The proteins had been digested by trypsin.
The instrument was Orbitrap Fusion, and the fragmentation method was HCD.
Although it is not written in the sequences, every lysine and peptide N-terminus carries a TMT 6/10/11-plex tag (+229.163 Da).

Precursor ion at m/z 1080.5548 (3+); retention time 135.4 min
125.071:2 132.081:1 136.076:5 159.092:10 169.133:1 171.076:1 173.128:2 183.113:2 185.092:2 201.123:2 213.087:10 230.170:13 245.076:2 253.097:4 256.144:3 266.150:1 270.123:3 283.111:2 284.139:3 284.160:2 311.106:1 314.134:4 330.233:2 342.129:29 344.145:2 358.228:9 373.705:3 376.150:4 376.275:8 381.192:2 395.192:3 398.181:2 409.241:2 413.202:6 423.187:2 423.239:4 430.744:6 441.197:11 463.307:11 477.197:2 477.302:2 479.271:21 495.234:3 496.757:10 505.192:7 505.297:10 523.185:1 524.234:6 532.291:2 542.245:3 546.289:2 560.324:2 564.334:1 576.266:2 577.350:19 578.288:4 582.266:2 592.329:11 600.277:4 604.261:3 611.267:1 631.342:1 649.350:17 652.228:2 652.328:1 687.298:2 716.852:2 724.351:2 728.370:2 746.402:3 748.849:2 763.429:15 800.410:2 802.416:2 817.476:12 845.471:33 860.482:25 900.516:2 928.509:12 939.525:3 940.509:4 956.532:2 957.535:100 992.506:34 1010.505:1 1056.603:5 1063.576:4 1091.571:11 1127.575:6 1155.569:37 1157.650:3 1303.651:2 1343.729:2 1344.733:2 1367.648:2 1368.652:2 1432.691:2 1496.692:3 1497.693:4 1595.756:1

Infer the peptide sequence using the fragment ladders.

Precursor at m/z 1080.5548 and 3+, hence neutral mass 3238.643 Da.

Start at 19.018 (water plus a proton) and follow the y series from the C-terminus:
y1 376.275: +357.257 = K(+229.16)
y2 463.307: +87.032 = S
y3 577.350: +114.043 = N
y4 763.429: +186.079 = W
y5 860.482: +97.053 = P
y6 957.535: +97.053 = P
y7 1056.603: +99.068 = V
y8 1157.650: +101.047 = T
y9 1343.729: +186.079 = W
Mass difference, last y ion to MH+: 1895.92 = a gap (residues unknown)

b series from the N-terminal end, starting value H+ (1.007):
b1 358.228: +357.221 = Q with the terminal +229.16
b2 505.297: +147.069 = F
b3 592.329: +87.032 = S
b4 649.350: +57.021 = G
b5 746.402: +97.052 = P
b6 845.471: +99.069 = V
b7 992.506: +147.035 = M(+15.99)
b8 1155.569: +163.063 = Y
b10 1367.648: +212.079 = a gap that could be D + P
b11 1496.692: +129.044 = E
b12 1595.756: +99.064 = V

Given the precursor mass, the b ion at 1595.756 and the y ion at 1343.729 break bonds that are 301.17 apart: a gap (residues unknown)

From these steps alone: QFSGPVM(ox)Y<gap 212.079>EV<gap 301.17>WTVPPWNSK.

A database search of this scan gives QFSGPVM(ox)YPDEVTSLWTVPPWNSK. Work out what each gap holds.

Gap 212.079 -> PD (212.080)
Gap 301.17 -> TSL (301.164)
Calculated mass 3238.641 Da; observed 3238.643 Da.

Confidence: confident
Matched peaks: 136.076 (Imm-Y) | 159.092 (Imm-W) | 173.128 (int. VT-CO) | 183.113 (int. VT-H2O) | 185.092 (int. PD-CO) | 201.123 (int. VT) | 213.087 (int. PD) | 230.170 (tag ion) | 245.076 (int. DE) | 256.144 (int. PW-CO) | 283.111 (int. M(ox)Y-CO) | 284.139 (int. PW) | 311.106 (int. M(ox)Y) | 330.233 (a1+) | 342.129 (int. PDE) | 344.145 (int. DEV) | 358.228 (b1+) | 373.705 (y4-NH3++) | 376.150 (int. YPD) | 376.275 (y1+) | 381.192 (int. PPW) | 398.181 (int. PWN) | 430.744 (y5++) | 441.197 (int. PDEV) | 463.307 (y2+) | 477.302 (a2+) | 479.271 (y6++) | 495.234 (int. PPWN) | 505.192 (int. YPDE) | 505.297 (b2+) | 523.185 (int. M(ox)YPD) | 542.245 (int. PDEVT) | 560.324 (y3-NH3+) | 564.334 (a3+) | 577.350 (y3+) | 582.266 (int. PPWNS) | 592.329 (b3+) | 631.342 (b4-H2O+) | 649.350 (b4+) | 746.402 (b5+) | 763.429 (y4+) | 817.476 (a6+) | 845.471 (b6+) | 860.482 (y5+) | 928.509 (b7-CH4SO+) | 939.525 (y6-H2O+) | 940.509 (y6-NH3+) | 957.535 (y6+) | 992.506 (b7+) | 1056.603 (y7+) | 1091.571 (b8-CH4SO+) | 1127.575 (a8+) | 1155.569 (b8+) | 1157.650 (y8+) | 1303.651 (b10-CH4SO+) | 1343.729 (y9+) | 1344.733 (y9+ 13C) | 1367.648 (b10+) | 1368.652 (b10+ 13C) | 1432.691 (b11-CH4SO+) | 1496.692 (b11+) | 1497.693 (b11+ 13C) | 1595.756 (b12+)